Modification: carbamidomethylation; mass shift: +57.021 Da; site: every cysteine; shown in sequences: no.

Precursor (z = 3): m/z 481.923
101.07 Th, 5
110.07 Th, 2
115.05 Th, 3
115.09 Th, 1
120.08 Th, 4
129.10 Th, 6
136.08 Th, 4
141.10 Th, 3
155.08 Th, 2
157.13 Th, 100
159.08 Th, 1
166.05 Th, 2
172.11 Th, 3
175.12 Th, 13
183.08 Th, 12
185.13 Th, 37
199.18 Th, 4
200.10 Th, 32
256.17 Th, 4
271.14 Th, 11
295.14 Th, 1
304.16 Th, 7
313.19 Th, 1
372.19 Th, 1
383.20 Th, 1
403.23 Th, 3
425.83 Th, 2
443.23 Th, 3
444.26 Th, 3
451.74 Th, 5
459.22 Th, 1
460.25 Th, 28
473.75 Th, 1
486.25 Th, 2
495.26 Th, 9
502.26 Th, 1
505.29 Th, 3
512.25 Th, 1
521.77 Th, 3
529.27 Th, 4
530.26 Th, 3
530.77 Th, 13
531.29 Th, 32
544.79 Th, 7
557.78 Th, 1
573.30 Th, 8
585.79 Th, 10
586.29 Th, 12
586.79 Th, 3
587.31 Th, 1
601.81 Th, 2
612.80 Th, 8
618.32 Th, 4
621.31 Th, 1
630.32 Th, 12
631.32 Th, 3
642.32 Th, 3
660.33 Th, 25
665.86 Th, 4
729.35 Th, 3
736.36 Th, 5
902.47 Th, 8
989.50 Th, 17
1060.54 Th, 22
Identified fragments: 157.13: a_2; 185.13: b_2; 200.10: AQ internal; 531.29: y_5; 460.25: y_4; 660.33: y_6; 1060.54: y_9; 989.50: y_8; 530.77: y_9++; 175.12: y_1; 630.32: y_11++; 586.29: y_10-NH3++; 271.14: AQA internal; 585.79: y_10-H2O++; 495.26: y_8++; 902.47: y_7; 304.16: y_2; 451.74: y_7++; 101.07: immonium Q; 256.17: b_3; 403.23: y_3; 530.26: ASK[+114.0429]E internal; 172.11: AQ-CO internal; 521.77: y_9-H2O++; 642.32: y_6-H2O; 486.25: y_8-H2O++; 621.31: y_11-H2O++; 372.19: K[+114.0429]E internal; 159.08: AS internal; 459.22: SK[+114.0429]E internal; 313.19: IAQ internal
Rank 1: AIAQASK[+114.0429]EAGVER (high, 99%)
Modified residues: a diglycine remnant of ubiquitin on K7 | Calculated mass: 1442.7478 Da | Cleavages seen: 11 of 12 | From protein: NADH dehydrogenase [ubiquinone] 1 alpha subcomplex subunit 9, mitochondrial (Ndufa9, Q9DC69) | Neutral mass: 1442.747 Da

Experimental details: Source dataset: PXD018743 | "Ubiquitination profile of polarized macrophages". The sample was obtained from Mus musculus. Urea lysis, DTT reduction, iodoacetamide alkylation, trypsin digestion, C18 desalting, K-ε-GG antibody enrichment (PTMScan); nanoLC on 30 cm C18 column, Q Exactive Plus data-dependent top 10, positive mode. The sample: material: macrophages; treatment: vehicle (PBS); extract: K-ε-GG ubiquitin remnant peptide enrichment. Digestion enzyme: trypsin. Ions fragmented via HCD.